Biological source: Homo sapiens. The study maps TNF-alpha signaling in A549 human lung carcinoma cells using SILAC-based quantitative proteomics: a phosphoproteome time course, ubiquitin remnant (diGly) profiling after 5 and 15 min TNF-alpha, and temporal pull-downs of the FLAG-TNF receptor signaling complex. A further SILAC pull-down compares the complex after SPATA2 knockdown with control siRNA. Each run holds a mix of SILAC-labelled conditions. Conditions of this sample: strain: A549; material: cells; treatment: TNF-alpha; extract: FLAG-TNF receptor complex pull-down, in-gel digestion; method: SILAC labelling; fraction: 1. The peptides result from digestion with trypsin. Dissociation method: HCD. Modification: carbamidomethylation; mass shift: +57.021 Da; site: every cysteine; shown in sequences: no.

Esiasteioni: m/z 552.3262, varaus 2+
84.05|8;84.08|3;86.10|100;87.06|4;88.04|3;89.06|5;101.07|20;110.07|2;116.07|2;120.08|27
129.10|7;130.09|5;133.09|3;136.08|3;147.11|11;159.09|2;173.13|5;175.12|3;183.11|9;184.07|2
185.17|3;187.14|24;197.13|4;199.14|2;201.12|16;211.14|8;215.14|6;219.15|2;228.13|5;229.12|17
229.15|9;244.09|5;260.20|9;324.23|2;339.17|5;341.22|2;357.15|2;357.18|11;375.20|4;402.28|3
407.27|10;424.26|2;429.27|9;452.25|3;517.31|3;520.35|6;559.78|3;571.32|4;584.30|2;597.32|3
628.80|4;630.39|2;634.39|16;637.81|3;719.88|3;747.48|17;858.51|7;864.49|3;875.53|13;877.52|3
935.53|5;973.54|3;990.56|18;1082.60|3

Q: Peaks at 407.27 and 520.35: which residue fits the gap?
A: The match is leucine or isoleucine (L/I): gap 113.08, residue mass 113.08.

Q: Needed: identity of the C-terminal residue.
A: K = lysine.

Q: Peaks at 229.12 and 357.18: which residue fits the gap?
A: The match is glutamine (Q): gap 128.06, residue mass 128.06.

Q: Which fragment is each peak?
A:
mz,ion
84.05,Imm-Q-NH3
84.08,Imm-K-NH3
86.10,Imm-L/I
87.06,Imm-N
88.04,Imm-D
101.07,Imm-Q
120.08,Imm-F
129.10,y(1)-H2O
130.09,y(1)-NH3
147.11,y(1)
201.12,a(2)
228.13,internal IN
229.12,b(2)
244.09,internal DQ
260.20,y(2)
339.17,b(3)-H2O
341.22,internal INL
357.18,b(3)
375.20,internal NLF
407.27,y(3)
452.25,b(4)-H2O
520.35,y(4)
584.30,b(5)
634.39,y(5)
747.48,y(6)
858.51,y(7)-NH3
875.53,y(7)
973.54,y(8)-NH3
990.56,y(8)

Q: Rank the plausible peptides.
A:
1) LDQINLFLK	99%
Looks chimeric with: TLNNQFASFIDKVR, charge 3, m/z 551.63; its peaks: y(1) 175.12, b(2) 215.14, y(3) 402.28, y(4) 517.31, y(5) 630.39, y(7) 864.49, y(8) 935.53, y(9) 1082.60